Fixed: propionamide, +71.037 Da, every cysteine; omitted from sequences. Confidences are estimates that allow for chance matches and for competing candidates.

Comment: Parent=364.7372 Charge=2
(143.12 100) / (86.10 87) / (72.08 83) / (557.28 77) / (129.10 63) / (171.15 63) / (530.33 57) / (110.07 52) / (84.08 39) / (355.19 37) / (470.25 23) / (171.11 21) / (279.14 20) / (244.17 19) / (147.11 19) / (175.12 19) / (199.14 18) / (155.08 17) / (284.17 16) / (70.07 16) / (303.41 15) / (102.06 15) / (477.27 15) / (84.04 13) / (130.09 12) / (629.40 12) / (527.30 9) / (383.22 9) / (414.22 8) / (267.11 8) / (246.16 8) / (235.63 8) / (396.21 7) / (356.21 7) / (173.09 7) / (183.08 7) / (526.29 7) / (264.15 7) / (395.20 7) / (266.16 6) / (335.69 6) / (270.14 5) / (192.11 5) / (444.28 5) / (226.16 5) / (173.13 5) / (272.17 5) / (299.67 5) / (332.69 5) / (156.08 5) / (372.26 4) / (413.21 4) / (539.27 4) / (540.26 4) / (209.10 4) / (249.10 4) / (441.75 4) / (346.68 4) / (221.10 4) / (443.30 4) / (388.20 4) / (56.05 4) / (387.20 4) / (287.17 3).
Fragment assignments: {"70.07": "Imm-P", "72.08": "Imm-V", "84.08": "Imm-K-NH3", "129.10": "y1-H2O", "130.09": "y1-NH3", "147.11": "y1", "171.15": "a2", "199.14": "b2", "226.16": "y2-H2O", "244.17": "y2", "287.17": "internal-SAK", "372.26": "y3", "443.30": "y4", "530.33": "y5", "629.40": "y6"}
Best hit: VVSAKPK
P(correct): 0.99
Formula: C33H61N9O9 | Share of listed intensity explained: 37% | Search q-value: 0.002 | From protein: NEDD4-like E3 ubiquitin-protein ligase WWP2 (WWP2, O00308) | Location: 24-30 | Taxon: Homo sapiens | Neutral mass: 727.460 Da

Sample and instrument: The origin of the sample is Homo sapiens. Sample details: material: anti-Flag immunoprecipitate from whole-cell lysate; extract: Flag affinity pull-down, SDS-PAGE gel bands. Digestion enzyme: trypsin. Instrument used: Q Exactive HF. Fragmentation used: HCD.